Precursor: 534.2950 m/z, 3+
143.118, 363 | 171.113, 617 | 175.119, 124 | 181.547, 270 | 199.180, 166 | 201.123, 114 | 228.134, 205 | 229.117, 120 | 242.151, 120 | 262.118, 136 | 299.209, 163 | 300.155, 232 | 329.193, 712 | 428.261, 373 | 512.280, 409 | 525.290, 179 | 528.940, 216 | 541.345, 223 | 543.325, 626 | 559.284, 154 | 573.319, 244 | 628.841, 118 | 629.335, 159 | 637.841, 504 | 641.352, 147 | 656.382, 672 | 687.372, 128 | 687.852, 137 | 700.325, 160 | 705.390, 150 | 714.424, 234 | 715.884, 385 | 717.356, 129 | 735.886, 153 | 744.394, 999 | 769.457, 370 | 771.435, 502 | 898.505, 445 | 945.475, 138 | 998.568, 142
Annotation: {"543.325": "y4", "771.435": "y6 +DL", "998.568": "y8 +NI", "573.319": "y9^2+ +F", "637.841": "y10^2+ +E", "687.372": "y11^2+ +V", "715.884": "y12^2+ +G", "744.394": "y13^2+ +G", "171.113": "b2 +LG", "228.134": "b3 +G", "717.356": "b7", "945.475": "b9 +ID", "428.261": "y3-H2O", "628.841": "y10-H2O^2+", "735.886": "y13-NH3^2+", "700.325": "b7-NH3", "143.118": "a2", "201.123": "internal-VE-CO", "229.117": "internal-VE", "262.118": "internal-FN"}
Best hit: LGGVEFNIDLPNK(cam)K (0.45); alternatively LGGVEFNIDLPNKK(cam) (0.25)
Precursor neutral mass: 1599.863 Da

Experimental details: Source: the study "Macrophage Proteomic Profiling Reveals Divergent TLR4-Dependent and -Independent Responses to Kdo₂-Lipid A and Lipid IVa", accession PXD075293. Derived from Mus musculus. Immortalized mouse bone-marrow-derived macrophages were stimulated with hexa-acylated Kdo2-lipid A or tetra-acylated lipid IVa extracellularly, by transfection, or by Pam3CSK4 priming followed by transfection (non-canonical inflammasome stimulation), and profiled by label-free proteomics. These runs are a pilot comparing acyloxyacyl hydrolase (AOAH) knockout and wild-type macrophages under double stimulation with Kdo2-lipid A. Experimental condition: strain: immortalized bone-marrow-derived macrophages (iBMDM); material: cells; genotype: wild type; treatment: Pam3CSK4 priming then transfected Kdo2-lipid A (double stimulation); time: 6 h priming then 24 h transfection. Digestion of the proteins employed trypsin. Instrument: LTQ Orbitrap Elite (fragmentation by HCD).